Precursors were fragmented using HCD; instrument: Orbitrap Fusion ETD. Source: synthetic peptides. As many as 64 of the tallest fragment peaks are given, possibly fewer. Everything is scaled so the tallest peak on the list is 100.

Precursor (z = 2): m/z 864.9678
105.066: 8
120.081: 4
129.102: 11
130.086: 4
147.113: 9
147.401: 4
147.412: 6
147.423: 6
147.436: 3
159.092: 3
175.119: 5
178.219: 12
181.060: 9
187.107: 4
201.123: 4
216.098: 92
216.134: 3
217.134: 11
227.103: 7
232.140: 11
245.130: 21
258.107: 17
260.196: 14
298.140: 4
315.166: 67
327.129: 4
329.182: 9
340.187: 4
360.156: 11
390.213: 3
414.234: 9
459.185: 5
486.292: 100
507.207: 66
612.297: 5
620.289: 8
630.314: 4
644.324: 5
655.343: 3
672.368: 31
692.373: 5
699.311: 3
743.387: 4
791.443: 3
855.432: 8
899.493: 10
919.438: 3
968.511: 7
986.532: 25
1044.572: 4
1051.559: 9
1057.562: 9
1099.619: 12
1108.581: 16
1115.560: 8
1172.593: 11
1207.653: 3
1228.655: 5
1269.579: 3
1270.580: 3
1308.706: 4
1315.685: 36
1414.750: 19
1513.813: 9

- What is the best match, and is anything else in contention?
  SQVVSELSNIWPELK (probable)

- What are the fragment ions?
  486.292 (y4+) | 216.098 (b2+) | 315.166 (b3+) | 1315.685 (y11+) | 672.368 (y5+) | 986.532 (y8+) | 1414.750 (y12+) | 260.196 (y2+) | 1099.619 (y9+) | 129.102 (y1-H2O+) | 899.493 (y7+) | 414.234 (b4+) | 147.113 (y1+) | 1513.813 (y13+) | 1057.562 (b10+) | 227.103 (PE internal) | 968.511 (y8-H2O+) | 1228.655 (y10+) | 612.297 (b6-H2O+) | 743.387 (b7+) | 630.314 (b6+) | 298.140 (b3-NH3+) | 130.086 (y1-NH3+) | 340.187 (PEL internal) | 187.107 (VS internal) | 201.123 (LS internal) | 159.092 (imm W) | 655.343 (y5-NH3+)